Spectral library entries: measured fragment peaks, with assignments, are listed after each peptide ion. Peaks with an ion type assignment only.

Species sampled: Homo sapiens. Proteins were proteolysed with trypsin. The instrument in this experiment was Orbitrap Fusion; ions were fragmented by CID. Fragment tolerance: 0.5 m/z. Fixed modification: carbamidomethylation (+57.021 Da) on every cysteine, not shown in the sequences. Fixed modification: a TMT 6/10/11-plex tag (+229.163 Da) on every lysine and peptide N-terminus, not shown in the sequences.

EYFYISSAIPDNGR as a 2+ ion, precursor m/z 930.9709
{346.24, 35} (y3)
{558.24, 42} (y5)
{832.26, 57} (b4)
{916.13, 100} (y9)
{921.84, 35} (precursor-H2O^2)
{945.15, 27} (b5)
{1032.24, 22} (b6)
{1119.30, 19} (b7)
{1172.26, 33} (b8-H2O)
{1190.35, 44} (b8)
{1192.24, 42} (y11)
{1303.48, 70} (b9)
{1304.59, 17} (b9 13C)
{1339.49, 23} (y12)
{1502.69, 20} (y13)
Confidence: 0.99

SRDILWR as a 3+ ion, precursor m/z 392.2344
{175.13, 26} (y1)
{386.27, 71} (precursor-H2O^3)
{407.88, 42} (b5^2)
{474.12, 71} (y3)
{475.31, 16} (y3 13C)
{501.14, 100} (b6^2)
{571.26, 29} (b3-NH3)
{587.32, 49} (y4)
Confidence: 0.95

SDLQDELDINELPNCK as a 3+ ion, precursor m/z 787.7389
{374.57, 16} (y4^2)
{431.18, 8} (y5^2)
{630.18, 10} (b9^2)
{747.37, 63} (y4)
{748.45, 26} (y4 13C)
{751.80, 100} (b11^2)
{770.15, 3} (b5-H2O)
{799.11, 8} (b12-H2O^2 or b12-NH3^2)
{808.33, 14} (b12^2)
{860.36, 9} (y5)
{861.38, 5} (y5 13C)
{917.16, 4} (b6)
{918.23, 2} (b6 13C)
{989.12, 3} (y6)
{1030.23, 5} (b7)
{1031.27, 4} (b7 13C)
{1103.20, 3} (y7)
{1104.27, 2} (y7 13C)
{1145.19, 7} (b8)
{1146.11, 5} (b8 13C)
{1258.34, 7} (b9)
{1259.37, 5} (b9 13C)
Confidence: 0.99